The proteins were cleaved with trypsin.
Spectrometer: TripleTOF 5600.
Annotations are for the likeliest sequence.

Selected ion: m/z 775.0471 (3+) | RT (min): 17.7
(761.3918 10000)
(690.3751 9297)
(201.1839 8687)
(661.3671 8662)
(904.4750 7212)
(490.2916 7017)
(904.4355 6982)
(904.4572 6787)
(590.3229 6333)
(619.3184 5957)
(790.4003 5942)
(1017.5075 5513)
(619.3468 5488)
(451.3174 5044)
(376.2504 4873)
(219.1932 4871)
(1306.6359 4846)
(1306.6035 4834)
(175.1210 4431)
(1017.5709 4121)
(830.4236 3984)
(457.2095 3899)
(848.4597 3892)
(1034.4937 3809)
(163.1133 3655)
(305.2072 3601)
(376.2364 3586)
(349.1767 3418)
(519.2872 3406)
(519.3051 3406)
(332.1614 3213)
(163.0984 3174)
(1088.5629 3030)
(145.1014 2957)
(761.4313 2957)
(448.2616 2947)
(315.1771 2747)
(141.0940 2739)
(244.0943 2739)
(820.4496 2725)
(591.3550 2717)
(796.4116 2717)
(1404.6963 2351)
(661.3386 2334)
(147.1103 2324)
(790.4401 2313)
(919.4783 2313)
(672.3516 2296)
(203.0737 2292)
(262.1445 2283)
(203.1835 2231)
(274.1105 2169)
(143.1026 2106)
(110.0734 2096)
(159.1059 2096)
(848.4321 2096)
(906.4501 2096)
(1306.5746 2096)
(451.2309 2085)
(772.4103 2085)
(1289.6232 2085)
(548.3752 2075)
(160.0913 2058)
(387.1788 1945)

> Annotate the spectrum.
y1 +R at 175.1210, y3 +SS at 349.1767, y5 +AV at 519.2872, y6 +A at 590.3229, y7 +A at 661.3671, y8 +E at 790.4003, y9 +N at 904.4572, y11 +AI at 1088.5629, y13 +SN at 1289.6232, y14 +D at 1404.6963, b1 +[+304.2054]-A at 376.2504, b2 +N at 490.2916, b3 +E at 619.3468, b4 +A at 690.3751, b6 +AS at 848.4321, b7 +A at 919.4783, b8 +D at 1034.4937, b11 +SNA at 1306.6035, y3-NH3 at 332.1614, b4-H2O at 672.3516, b6-H2O at 830.4236, a6 at 820.4496

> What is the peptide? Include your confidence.
[+304.2054]-ANEAASADSNAINEAAAVSSR
P(correct): 0.99

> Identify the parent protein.
CCR4-NOT transcription complex subunit (Ahy_A01g000153, A0A445EJJ1), residues 468 to 488; number of other genes with the same peptide: 1.

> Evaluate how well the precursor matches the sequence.
The calculated m/z equals 775.0524; accordingly, the error equals -6.9 ppm.

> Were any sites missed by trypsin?
The peptide contains none.